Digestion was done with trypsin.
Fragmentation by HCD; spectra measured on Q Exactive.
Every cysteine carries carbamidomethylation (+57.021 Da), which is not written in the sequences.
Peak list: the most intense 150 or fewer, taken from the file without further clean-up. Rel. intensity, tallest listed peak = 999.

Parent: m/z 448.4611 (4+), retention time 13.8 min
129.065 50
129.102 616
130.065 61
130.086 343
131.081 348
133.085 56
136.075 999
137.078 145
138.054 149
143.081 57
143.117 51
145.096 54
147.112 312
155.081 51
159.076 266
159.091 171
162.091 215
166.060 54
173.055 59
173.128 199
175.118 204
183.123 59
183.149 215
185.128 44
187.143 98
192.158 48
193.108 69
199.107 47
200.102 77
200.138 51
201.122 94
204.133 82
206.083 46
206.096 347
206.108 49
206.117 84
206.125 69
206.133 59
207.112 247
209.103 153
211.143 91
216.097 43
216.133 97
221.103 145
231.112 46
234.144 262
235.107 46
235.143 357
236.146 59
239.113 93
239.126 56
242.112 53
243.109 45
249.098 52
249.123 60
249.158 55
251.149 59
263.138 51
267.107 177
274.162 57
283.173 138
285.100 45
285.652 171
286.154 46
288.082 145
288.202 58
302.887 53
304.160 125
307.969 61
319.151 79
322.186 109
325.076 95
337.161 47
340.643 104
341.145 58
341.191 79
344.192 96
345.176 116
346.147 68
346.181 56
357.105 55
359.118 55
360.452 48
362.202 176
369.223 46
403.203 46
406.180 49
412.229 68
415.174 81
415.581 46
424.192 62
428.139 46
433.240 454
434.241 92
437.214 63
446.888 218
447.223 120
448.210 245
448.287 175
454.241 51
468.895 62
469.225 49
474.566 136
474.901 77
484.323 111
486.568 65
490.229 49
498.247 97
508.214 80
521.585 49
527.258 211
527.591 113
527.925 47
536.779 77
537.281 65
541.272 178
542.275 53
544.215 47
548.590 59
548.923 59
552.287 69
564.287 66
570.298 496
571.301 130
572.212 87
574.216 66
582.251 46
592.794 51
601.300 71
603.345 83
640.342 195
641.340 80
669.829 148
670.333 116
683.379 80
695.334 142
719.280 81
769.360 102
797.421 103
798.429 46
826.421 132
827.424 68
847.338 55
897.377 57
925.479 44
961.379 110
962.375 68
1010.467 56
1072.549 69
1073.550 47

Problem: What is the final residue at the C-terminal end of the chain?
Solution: Lysine, K.

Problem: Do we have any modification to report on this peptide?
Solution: Yes, modified as follows: oxidation on M4.

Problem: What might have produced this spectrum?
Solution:
  FSAM(+15.99)HEFQNLHAQSK (0.99)

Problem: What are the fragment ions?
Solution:
129.102	y1-H2O
570.298	y5
433.240	y4
130.086	y1-NH3
147.112	y1
234.144	y2
207.112	a2
362.202	y3
285.652	y5 2+
669.829	y11 2+
571.301	y5 M+1
345.176	y3-NH3
670.333	y11 2+ M+1
322.186	LHA internal
797.421	y7
216.133	y2-H2O
344.192	y3-H2O
434.241	y4 M+1
719.280	b6
683.379	y6
536.779	y9 2+
601.300	y10 2+
552.287	y5-H2O
1072.549	y9
537.281	y9 2+ M+1
424.192	HAQS internal
548.923	y14 3+ M+1
548.590	y14 3+
346.181	y3-NH3 M+1
454.241	y8-H2O 2+
1073.550	y9 M+1
337.161	HAQ internal
286.154	y5 2+ M+1
235.107	b2
798.429	y7 M+1
925.479	y8

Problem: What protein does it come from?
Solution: Glycogen [starch] synthase, muscle (Gys1, Q9Z1E4), residues 287 to 301.

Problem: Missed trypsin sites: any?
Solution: No missed sites.

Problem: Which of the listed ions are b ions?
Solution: b2 and b6.